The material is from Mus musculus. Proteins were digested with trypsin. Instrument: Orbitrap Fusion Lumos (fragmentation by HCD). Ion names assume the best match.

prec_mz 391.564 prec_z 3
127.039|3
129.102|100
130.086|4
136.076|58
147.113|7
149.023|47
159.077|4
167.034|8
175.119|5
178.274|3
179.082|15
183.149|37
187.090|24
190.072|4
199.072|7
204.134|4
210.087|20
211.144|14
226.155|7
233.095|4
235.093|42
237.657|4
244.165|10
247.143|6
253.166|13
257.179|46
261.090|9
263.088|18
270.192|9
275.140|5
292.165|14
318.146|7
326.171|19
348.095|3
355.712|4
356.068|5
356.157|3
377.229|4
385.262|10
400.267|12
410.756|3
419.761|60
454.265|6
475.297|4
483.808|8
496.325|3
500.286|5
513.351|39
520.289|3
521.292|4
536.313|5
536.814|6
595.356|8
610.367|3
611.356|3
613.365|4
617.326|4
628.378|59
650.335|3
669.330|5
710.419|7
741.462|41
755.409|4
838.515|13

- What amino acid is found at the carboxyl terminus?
  K = lysine.

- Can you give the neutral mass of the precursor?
  From (m/z − 1.00728) × 3 we get 1171.670 Da.

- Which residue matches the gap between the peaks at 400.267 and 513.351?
  Observed 113.084, residue mass 113.084, matched to leucine or isoleucine (L/I).

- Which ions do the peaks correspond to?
  129.10  y1-H2O
130.09  y1-NH3
136.08  Imm-Y
147.11  y1
179.08  a1
183.15  PL-CO internal
211.14  PL internal
226.16  y2-H2O
244.17  y2
257.18  y4²⁺
270.19  LR internal
318.15  b2-NH3
326.17  PLD internal
400.27  y3
410.76  y7-H2O²⁺
419.76  y7²⁺
454.27  KPLD internal
475.30  y8-NH3²⁺
483.81  y8²⁺
496.33  y4-NH3
513.35  y4
595.36  PLDLR internal
610.37  y5-H2O
611.36  y5-NH3
628.38  y5
741.46  y6
755.41  b6-H2O
838.52  y7

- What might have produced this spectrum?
  1. (carb)-YKPLDLRPK (confidence 85%)
2. other (confidence 15%)

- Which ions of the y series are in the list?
  y1, y2, y3, y4, y5, y6, y7 and y8.

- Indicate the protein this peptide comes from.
  Large ribosomal subunit protein uL29 (Rpl35, Q6ZWV7), residues 78 to 86.

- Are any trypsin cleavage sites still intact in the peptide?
  Missed cleavages: none.

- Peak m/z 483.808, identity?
  The annotation at m/z 483.808 is y8²⁺, which stands for the last 8 residues (KPLDLRPK), charge 2+.